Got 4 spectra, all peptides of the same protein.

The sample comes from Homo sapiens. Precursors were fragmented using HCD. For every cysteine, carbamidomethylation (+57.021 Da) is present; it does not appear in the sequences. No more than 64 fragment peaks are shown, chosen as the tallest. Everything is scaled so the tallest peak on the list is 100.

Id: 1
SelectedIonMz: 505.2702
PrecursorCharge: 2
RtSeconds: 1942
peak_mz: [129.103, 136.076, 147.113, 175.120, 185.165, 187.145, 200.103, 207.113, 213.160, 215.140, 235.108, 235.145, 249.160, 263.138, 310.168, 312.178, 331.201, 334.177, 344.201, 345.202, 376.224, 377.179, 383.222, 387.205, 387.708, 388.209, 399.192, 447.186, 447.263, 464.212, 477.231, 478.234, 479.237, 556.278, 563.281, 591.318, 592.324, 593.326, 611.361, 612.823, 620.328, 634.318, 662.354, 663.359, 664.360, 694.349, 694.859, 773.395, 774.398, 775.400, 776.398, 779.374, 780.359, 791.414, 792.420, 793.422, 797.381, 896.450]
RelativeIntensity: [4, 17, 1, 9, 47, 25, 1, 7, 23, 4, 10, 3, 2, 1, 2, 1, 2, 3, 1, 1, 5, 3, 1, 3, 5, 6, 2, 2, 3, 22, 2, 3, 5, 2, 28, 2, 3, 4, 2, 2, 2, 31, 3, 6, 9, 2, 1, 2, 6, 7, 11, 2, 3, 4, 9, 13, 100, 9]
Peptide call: IVYAVSSDR, probability 0.99
Fragment matches:
- 136.076: imm. Y
- 175.120: y1+
- 185.165: a2+
- 207.113: internal YA-CO
- 213.160: b2+
- 235.108: internal YA
- 235.145: internal VY-CO
- 263.138: internal VY
- 334.177: internal VYA
- 376.224: b3+
- 377.179: y3+
- 399.192: y7++
- 447.186: y4-NH3+
- 447.263: b4+
- 464.212: y4+
- 563.281: y5+
- 634.318: y6+
- 779.374: y7-H2O+
- 780.359: y7-NH3+
- 797.381: y7+
- 896.450: y8+

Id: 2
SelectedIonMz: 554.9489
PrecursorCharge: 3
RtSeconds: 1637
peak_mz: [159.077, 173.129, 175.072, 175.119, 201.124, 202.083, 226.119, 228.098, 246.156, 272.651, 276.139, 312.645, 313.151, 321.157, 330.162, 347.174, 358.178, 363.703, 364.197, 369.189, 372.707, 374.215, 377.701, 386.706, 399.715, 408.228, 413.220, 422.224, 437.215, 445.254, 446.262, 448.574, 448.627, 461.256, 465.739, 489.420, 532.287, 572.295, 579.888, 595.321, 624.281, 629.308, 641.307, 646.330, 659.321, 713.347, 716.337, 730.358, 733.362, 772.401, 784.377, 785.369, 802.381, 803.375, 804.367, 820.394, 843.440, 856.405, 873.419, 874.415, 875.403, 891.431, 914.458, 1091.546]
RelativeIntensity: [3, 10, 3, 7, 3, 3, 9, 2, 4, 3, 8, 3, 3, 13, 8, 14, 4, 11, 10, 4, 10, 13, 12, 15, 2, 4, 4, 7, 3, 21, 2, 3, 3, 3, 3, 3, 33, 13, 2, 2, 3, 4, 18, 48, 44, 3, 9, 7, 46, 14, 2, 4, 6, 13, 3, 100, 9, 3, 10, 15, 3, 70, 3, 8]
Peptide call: M(+15.99)KAPQSLASSNSAQAR, probability 0.99
Fragment matches:
- 159.077: internal AS
- 173.129: internal SL-CO
- 175.072: internal SS
- 175.119: y1+
- 201.124: internal SL
- 202.083: internal SN
- 226.119: internal PQ
- 246.156: y2+
- 276.139: b2+
- 313.151: internal PQS
- 321.157: b6-H2O++
- 330.162: b6++
- 347.174: b3+
- 358.178: y7-H2O++
- 374.215: y3+
- 377.701: b7-H2O++
- 386.706: b7++
- 413.220: b8-H2O++
- 422.224: b8++
- 437.215: y9-H2O++
- 445.254: y4+
- 465.739: b9++
- 532.287: y5+
- 572.295: b5+
- 595.321: b6-CH4SO+
- 629.308: y6-NH3+
- 641.307: b6-H2O+
- 646.330: y6+
- 659.321: b6+
- 716.337: y7-NH3+
- 733.362: y7+
- 772.401: b7+
- 802.381: y8-H2O+
- 803.375: y8-NH3+
- 820.394: y8+
- 843.440: b8+
- 873.419: y9-H2O+
- 891.431: y9+
- 1091.546: y11+

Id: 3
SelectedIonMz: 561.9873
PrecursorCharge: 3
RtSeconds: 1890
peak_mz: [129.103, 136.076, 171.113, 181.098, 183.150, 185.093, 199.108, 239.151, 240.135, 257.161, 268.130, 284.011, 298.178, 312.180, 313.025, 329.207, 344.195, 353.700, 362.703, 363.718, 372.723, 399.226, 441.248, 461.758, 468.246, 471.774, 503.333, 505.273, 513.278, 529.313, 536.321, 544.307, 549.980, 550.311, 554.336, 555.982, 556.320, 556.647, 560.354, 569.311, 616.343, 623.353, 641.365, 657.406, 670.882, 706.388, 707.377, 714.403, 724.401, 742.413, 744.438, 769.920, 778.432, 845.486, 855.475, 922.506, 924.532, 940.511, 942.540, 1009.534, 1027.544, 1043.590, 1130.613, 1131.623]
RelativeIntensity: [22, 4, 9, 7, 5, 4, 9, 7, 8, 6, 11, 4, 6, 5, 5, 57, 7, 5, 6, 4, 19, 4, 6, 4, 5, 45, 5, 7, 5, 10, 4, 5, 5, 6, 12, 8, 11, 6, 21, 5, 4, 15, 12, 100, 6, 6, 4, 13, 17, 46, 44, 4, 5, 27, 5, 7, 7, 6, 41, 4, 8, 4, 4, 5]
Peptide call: KQSPISTPTSPGSLRK, probability 0.99
Fragment matches:
- 129.103: y1-H2O+
- 171.113: internal TP-CO
- 181.098: internal TP-H2O
- 185.093: internal SP
- 199.108: internal TP
- 239.151: b2-H2O+
- 240.135: b2-NH3+
- 257.161: b2+
- 298.178: internal SPI
- 312.180: b6-H2O++
- 329.207: y6++
- 344.195: b3+
- 362.703: b7-H2O++
- 363.718: y7-H2O++
- 372.723: y7++
- 399.226: internal PIST
- 441.248: b4+
- 461.758: b9-H2O++
- 471.774: y9++
- 503.333: y4+
- 505.273: b10-H2O++
- 536.321: b5-H2O+
- 554.336: b5+
- 555.982: p-H2O+++
- 556.320: p-H2O+++ isotope
- 560.354: y5+
- 623.353: b6-H2O+
- 641.365: b6+
- 657.406: y6+
- 670.882: y13++
- 714.403: y14++
- 724.401: b7-H2O+
- 742.413: b7+
- 744.438: y7+
- 769.920: y15-NH3++
- 778.432: y15++
- 845.486: y8+
- 922.506: b9-H2O+
- 924.532: y9-H2O+
- 940.511: b9+
- 942.540: y9+
- 1009.534: b10-H2O+
- 1027.544: b10+
- 1043.590: y10+
- 1130.613: y11+
- 1131.623: y11+ isotope

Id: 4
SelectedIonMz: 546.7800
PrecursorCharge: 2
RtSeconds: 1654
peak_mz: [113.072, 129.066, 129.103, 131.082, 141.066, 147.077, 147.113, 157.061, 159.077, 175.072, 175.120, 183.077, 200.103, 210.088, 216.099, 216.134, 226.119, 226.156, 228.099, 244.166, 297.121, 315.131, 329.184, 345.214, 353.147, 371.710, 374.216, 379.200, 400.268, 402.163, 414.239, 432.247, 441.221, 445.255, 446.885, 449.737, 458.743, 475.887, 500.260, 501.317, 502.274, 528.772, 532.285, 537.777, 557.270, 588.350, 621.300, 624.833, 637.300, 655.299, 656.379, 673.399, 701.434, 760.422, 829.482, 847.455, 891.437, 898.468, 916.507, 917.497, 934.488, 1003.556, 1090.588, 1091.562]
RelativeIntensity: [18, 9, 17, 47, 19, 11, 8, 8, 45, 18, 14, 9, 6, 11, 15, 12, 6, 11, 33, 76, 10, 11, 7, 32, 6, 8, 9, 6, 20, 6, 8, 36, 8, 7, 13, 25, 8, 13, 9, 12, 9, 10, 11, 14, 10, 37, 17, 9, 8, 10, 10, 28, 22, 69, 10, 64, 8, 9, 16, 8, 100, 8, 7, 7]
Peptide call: GTSSSQLSTPK, probability 0.99
Fragment matches:
- 129.103: y1-H2O+
- 131.082: a2+
- 141.066: b2-H2O+
- 147.077: internal SS-CO
- 147.113: y1+
- 157.061: internal SS-H2O
- 159.077: b2+
- 175.072: internal SS
- 216.099: internal SQ
- 226.156: y2-H2O+
- 228.099: b3-H2O+
- 244.166: y2+
- 315.131: b4-H2O+
- 329.184: internal SQL
- 345.214: y3+
- 371.710: y7-H2O++
- 402.163: b5-H2O+
- 414.239: y4-H2O+
- 432.247: y4+
- 458.743: y9-H2O++
- 537.777: p-H2O++
- 760.422: y7+
- 847.455: y8+
- 934.488: y9+

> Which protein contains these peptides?
Neuronal migration protein doublecortin (DCX, O43602).

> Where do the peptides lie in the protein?
IVYAVSSDR (68-76), MKAPQSLASSNSAQAR (156-171), GTSSSQLSTPK (318-328), KQSPISTPTSPGSLRK (330-345).

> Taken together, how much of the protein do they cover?
52 of 365 residues, which is 14%.